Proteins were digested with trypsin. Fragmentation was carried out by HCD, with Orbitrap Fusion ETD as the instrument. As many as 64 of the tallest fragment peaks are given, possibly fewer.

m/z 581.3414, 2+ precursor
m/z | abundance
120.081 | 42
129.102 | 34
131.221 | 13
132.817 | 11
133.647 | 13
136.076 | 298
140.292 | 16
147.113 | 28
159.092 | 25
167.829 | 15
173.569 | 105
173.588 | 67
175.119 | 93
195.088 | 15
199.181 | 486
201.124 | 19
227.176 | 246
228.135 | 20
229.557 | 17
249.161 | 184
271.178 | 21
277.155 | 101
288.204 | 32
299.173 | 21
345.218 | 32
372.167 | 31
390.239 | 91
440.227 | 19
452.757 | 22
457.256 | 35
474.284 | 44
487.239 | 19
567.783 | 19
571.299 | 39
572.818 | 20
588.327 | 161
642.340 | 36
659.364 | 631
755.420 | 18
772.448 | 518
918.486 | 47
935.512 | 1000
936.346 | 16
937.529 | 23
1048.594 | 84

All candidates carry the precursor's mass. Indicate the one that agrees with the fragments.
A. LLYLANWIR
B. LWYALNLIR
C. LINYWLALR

A, that is, LLYLANWIR. Matches (b and y ions) = 10 for A, 3 for B and 5 for C.

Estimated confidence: 99%
Ions assigned: 175.119 = y1; 288.204 = y2; 474.284 = y3; 588.327 = y4; 659.364 = y5; 772.448 = y6; 935.512 = y7; 1048.594 = y8; 227.176 = b2; 390.239 = b3; 271.178 = y2-NH3; 457.256 = y3-NH3; 571.299 = y4-NH3; 642.340 = y5-NH3; 755.420 = y6-NH3; 918.486 = y7-NH3; 199.181 = a2; 249.161 = LY-CO internal; 277.155 = LY internal; 299.173 = LAN internal; 372.167 = ANW internal; 136.076 = imm(Y); 159.092 = imm(W)